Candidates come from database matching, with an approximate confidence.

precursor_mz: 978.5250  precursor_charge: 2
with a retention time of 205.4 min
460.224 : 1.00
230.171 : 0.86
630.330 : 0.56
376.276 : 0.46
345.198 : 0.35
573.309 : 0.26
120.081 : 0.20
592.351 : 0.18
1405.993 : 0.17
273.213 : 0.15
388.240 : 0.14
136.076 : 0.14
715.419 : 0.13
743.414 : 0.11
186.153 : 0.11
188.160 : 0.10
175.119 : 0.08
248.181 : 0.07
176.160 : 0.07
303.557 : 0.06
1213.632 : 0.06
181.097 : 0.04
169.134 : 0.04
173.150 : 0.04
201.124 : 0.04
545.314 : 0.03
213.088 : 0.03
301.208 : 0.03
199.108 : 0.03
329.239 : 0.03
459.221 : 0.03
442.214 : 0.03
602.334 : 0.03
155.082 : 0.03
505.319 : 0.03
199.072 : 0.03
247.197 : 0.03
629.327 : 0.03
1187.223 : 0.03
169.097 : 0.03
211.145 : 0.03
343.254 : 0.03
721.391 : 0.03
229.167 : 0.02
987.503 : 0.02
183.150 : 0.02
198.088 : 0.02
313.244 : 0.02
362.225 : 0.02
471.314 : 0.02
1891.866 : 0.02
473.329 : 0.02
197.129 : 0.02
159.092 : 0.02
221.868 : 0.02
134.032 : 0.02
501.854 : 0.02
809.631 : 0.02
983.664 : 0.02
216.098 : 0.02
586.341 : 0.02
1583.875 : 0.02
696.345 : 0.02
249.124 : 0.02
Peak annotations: y1 (376.276), y2 (505.319), y3 (592.351), y4 (721.391), y8 (1213.632), b1 (345.198), b2 (460.224), b3 (573.309), b4 (630.330), b5 (743.414), b2-H2O (442.214), a3 (545.314), a4 (602.334), a5 (715.419), internal PT-H2O (181.097), internal LP-CO (183.150), internal PT (199.108), internal LP (211.145), internal TF (249.124), imm(F) (120.081), whole tag (230.171)
Candidate peptides:
  (tmt)-DDIGLPTFFESEK(tmt), 99%
Mods: a TMT 6/10/11-plex tag on the N-terminus and a TMT 6/10/11-plex tag on K13
Calculated monoisotopic mass: 1955.0294 Da
Intensity explained: 70%
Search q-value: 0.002
Residues whose order the peaks leave open: P6-F9

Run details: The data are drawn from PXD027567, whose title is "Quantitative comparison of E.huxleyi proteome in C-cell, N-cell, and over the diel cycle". Organism: Emiliania huxleyi. Proteolytic enzyme: trypsin. MS instrument: Q Exactive HF | fragmentation: HCD.